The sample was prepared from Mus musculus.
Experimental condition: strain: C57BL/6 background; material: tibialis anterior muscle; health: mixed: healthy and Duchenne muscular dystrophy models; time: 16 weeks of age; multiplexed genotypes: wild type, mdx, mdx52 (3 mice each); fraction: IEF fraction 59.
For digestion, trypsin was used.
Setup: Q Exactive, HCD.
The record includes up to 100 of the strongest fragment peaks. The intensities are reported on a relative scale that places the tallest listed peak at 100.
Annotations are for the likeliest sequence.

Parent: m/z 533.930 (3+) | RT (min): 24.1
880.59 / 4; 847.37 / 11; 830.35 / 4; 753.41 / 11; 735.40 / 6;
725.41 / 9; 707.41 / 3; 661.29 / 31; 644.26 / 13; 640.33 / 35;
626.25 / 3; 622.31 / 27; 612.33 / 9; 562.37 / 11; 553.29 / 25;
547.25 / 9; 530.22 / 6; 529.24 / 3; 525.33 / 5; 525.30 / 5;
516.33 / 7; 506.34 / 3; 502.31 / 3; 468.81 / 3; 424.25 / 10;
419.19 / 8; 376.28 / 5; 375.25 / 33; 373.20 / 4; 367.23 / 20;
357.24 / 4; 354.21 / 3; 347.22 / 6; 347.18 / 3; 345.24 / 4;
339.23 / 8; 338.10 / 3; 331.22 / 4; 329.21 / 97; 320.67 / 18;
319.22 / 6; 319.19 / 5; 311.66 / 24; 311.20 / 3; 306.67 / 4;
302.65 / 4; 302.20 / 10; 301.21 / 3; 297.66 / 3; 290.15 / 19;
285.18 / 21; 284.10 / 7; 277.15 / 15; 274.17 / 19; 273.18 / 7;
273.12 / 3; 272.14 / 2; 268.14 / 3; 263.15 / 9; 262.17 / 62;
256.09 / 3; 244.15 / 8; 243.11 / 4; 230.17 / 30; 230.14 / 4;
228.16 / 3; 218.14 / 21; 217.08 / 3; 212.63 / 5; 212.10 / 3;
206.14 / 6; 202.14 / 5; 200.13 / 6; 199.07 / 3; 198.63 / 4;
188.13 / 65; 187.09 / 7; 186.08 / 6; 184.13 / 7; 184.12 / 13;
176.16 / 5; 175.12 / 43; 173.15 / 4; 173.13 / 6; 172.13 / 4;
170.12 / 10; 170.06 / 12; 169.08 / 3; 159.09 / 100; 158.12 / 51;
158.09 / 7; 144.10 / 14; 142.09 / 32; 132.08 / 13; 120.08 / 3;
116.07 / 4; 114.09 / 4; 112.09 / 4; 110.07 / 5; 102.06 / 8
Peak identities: 102.06 (imm(E)), 110.07 (imm(H)), 112.09 (imm(R-NH3)), 158.09 (y1-NH3+), 159.09 (imm(W)), 175.12 (y1+), 184.12 (b1++), 212.63 (b2++), 230.17 (intact tag), 268.14 (b3-H2O++), 272.14 (y2-H2O+), 273.12 (y2-NH3+), 277.15 (b3++), 290.15 (y2+), 311.66 (b4-H2O++), 320.67 (b4++), 339.23 (a1+), 367.23 (b1+), 419.19 (y3+), 424.25 (b2+), 525.30 (a3+), 529.24 (y4-H2O+), 530.22 (y4-NH3+), 547.25 (y4+), 553.29 (b3+), 612.33 (a4+), 622.31 (b4-H2O+), 640.33 (b4+), 644.26 (y5-NH3+), 661.29 (y5+), 725.41 (a5+), 735.40 (b5-H2O+), 753.41 (b5+), 830.35 (y6-NH3+), 847.37 (y6+)
Assignment: [TMT6plex]-HGESLWNQEN[Deamidated]R [almost certain]
Mods: a TMT 6/10/11-plex tag on the N-terminus and deamidation on N10; Intensity explained: 44%; Cleavages seen: 10 of 10; Measured neutral mass: 1598.768 Da